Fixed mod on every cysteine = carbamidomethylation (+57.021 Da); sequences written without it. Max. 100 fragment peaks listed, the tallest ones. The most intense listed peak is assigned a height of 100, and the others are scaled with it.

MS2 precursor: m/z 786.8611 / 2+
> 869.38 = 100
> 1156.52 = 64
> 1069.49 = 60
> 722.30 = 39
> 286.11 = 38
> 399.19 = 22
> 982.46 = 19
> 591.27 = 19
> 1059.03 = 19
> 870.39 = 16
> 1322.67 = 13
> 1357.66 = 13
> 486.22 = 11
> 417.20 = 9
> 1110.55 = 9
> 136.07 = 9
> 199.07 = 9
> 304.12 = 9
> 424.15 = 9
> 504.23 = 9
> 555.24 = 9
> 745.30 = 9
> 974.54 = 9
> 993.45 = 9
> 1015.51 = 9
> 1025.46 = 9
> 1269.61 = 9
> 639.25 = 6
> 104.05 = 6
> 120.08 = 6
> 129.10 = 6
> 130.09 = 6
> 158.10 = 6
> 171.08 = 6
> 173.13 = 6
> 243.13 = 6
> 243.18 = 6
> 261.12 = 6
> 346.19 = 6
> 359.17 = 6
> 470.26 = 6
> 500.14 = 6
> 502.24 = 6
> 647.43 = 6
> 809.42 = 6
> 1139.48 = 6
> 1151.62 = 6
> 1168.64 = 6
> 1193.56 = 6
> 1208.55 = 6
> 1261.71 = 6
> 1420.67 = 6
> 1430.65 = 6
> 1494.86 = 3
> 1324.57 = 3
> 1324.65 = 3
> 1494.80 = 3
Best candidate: DTSLSSIFMMNNGR, 50%; DTSLSSLFMMNNGR, 50%
Mass alone cannot separate the I and L versions.
Fragment matches (top candidate): [(346.19, "y3"), (722.30, "y6"), (869.38, "y7"), (1069.49, "y9"), (1156.52, "y10"), (1269.61, "y11"), (304.12, "b3"), (417.20, "b4"), (504.23, "b5"), (591.27, "b6"), (982.46, "b9"), (1139.48, "y10-NH3"), (199.07, "b2-H2O"), (286.11, "b3-H2O"), (399.19, "b4-H2O"), (486.22, "b5-H2O"), (1324.57, "b12-NH3"), (104.05, "imm. M"), (120.08, "imm. F")]

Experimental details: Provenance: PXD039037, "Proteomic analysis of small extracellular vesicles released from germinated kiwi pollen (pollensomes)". The sample was prepared from Actinidia chinensis. Sample details: material: extracellular vesicles from pollen; treatment: germinated pollen; medium: germination medium (10% sucrose, boric acid, calcium nitrate). The peptides result from digestion with trypsin. The mass spectrometer was TripleTOF 6600.